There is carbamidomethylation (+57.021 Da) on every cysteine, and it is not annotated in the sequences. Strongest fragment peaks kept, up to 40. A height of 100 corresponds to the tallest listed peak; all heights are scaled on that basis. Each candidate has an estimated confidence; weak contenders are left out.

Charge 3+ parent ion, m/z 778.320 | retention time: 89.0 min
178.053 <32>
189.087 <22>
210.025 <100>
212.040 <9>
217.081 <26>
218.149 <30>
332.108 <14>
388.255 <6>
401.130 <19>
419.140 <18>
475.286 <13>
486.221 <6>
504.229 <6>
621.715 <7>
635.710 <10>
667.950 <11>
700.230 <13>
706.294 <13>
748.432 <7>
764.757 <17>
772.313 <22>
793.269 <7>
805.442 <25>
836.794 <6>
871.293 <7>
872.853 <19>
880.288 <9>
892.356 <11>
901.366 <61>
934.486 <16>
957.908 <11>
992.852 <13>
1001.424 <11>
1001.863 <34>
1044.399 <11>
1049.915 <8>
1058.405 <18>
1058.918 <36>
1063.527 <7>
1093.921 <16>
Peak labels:
y2+ +AK	218.149
y4+ +GL	388.255
y5+ +S	475.286
y9+	805.442
y10+ +E	934.486
y11+ +E	1063.527
y17++	872.853
y18++ +G	901.366
y19++ +I	957.908
y20++ +S	1001.424
y20+++	667.950
y21+++ +D	706.294
b2+ +SE	217.081
b3+ +D	332.108
b4+ +S	419.140
y18-H2O++	892.356
b4-H2O+	401.130
a2+	189.087
precursor-H2O+++	772.313
Sequence: SEDSIGPEAGCEEEGSSVSGLAK + a calcium ion in place of two protons (+37.947 Da) (site open) - 0.90
From protein: Clustered mitochondria protein homolog (Cluh, Q5SW19) | Protein's organism: Mus musculus

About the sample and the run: The study's record names Homo sapiens and Mus musculus. Proteins were digested with trypsin. What were the spectra measured on? Q Exactive.